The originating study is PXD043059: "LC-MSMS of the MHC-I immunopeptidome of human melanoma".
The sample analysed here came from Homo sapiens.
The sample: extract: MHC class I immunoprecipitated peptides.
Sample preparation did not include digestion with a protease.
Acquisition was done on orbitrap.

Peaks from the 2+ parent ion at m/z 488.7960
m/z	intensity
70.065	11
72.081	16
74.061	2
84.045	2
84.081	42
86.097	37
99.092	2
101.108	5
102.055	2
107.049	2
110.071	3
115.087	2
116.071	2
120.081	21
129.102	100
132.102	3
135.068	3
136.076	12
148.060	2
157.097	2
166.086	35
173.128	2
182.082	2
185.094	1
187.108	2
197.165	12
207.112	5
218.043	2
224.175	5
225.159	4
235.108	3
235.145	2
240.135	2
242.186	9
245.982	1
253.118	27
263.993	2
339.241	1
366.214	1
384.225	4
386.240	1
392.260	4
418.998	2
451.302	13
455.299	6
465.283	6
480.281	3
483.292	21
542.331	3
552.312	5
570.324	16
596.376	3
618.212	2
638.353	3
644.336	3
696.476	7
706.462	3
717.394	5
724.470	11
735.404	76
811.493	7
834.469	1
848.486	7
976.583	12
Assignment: KLPKGTVSF, probable, 95%
Mods: none
Mass error: +2.2 ppm
Share of listed intensity explained: 63%
Protein match: Cold shock domain-containing protein E1 (CSDE1, O75534)
Species: Homo sapiens
Observed mass: 975.577 Da
Stretches of unproven order: K4-V7
Labelled peaks: immonium P = 70.065, immonium V = 72.081, immonium T = 74.061, immonium K-NH3 = 84.081, immonium L/I = 86.097, a1 = 101.108, immonium F = 120.081, y1 = 166.086, internal-VS = 187.108, b2-H2O = 224.175, b2-NH3 = 225.159, y2-H2O = 235.108, b2 = 242.186, y2 = 253.118, b3 = 339.241, internal-PKGT = 384.225, internal-KGTV = 386.240, precursor-NH3^2 = 480.281, internal-PKGTV = 483.292, internal-PKGTVS = 570.324, y6 = 638.353, a7 = 696.476, b7-H2O = 706.462, y7-H2O = 717.394, b7 = 724.470, y7 = 735.404, y8 = 848.486, precursor = 976.583